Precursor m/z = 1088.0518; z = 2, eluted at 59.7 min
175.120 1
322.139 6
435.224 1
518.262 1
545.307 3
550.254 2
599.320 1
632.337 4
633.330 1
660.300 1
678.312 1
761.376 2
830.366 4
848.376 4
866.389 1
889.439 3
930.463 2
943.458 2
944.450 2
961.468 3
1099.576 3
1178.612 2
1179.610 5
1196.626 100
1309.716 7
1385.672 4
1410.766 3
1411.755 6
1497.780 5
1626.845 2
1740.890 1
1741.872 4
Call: TGYIDQSTLPPLQESPSSVR
Estimated confidence: very high, 99%
Chemical formula: C94H151N25O34
Explained intensity: 84%
Backbone bonds with an ion: 13 of 19
Protein: Uncharacterized protein (SMACR_05305, A0A8S8ZWL5)
Species: Sordaria macrospora
Neutral mass: 2174.089 Da
Residues whose order the peaks leave open: T1-Y3, P11-L12, P16-V19
Annotated peaks: 175.120 -> y1+ | 322.139 -> b3+ | 435.224 -> b4+ | 545.307 -> y5+ | 550.254 -> b5+ | 632.337 -> y6+ | 660.300 -> b6-H2O+ | 678.312 -> b6+ | 761.376 -> y7+ | 848.376 -> b8-H2O+ | 866.389 -> b8+ | 889.439 -> y8+ | 961.468 -> b9-H2O+ | 1099.576 -> y10+ | 1178.612 -> y11-H2O+ | 1179.610 -> y11-NH3+ | 1196.626 -> y11+ | 1309.716 -> y12+ | 1410.766 -> y13+ | 1497.780 -> y14+ | 1740.890 -> y16+

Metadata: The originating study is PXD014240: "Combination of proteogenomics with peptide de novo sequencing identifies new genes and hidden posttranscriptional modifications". Organism of origin: Sordaria macrospora. Sample conditions: strain: R19027 (wild type); genotype: wild type; genome: PRJNA391581; material: mycelium; time: 7 days; medium: BMM liquid medium; method: trypsin digestion, pH 8. Peptides were generated by digestion with trypsin.